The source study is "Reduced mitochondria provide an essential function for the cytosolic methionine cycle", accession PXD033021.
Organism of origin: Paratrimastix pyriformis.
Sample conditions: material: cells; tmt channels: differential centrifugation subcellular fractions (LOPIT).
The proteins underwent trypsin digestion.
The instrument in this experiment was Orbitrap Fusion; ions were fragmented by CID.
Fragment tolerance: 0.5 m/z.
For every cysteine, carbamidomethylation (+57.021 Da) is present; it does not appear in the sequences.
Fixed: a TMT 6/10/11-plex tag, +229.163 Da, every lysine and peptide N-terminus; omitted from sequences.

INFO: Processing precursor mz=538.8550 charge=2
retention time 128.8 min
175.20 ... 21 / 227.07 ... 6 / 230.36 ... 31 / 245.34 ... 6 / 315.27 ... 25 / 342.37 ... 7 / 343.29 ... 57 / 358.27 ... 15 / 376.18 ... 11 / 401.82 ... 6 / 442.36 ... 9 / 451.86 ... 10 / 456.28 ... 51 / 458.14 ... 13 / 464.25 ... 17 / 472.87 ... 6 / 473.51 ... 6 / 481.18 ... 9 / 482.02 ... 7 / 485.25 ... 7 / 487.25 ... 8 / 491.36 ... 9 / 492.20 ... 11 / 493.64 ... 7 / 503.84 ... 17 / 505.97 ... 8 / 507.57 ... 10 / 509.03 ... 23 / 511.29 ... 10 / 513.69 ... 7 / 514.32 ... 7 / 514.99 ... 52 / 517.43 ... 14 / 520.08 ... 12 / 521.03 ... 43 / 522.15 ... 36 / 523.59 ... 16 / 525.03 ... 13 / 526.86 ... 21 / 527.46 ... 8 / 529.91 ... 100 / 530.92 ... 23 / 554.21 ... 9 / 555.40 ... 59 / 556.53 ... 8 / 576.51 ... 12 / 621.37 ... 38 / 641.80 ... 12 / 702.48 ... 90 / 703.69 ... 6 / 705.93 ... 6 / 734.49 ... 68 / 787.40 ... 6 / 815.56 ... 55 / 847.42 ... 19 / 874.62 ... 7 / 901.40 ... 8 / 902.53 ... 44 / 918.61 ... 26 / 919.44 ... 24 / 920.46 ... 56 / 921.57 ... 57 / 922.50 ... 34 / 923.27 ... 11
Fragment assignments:
175.20	y1
315.27	a1
343.29	b1
456.28	b2
527.46	a3
529.91	prec-H2O++
555.40	b3
556.53	b3 iso1
621.37	y5
702.48	b4
734.49	y6
815.56	b5
874.62	a6
902.53	b6
Assignment: LLVFLSR (99%)
Matched intensity: 44%
Backbone bonds with an ion: 6 of 6
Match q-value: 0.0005
Protein: Splicing factor 4 (PAPYR_5318, A0ABQ8UHT8)
Observed mass: 1075.695 Da
Order taken from the database: none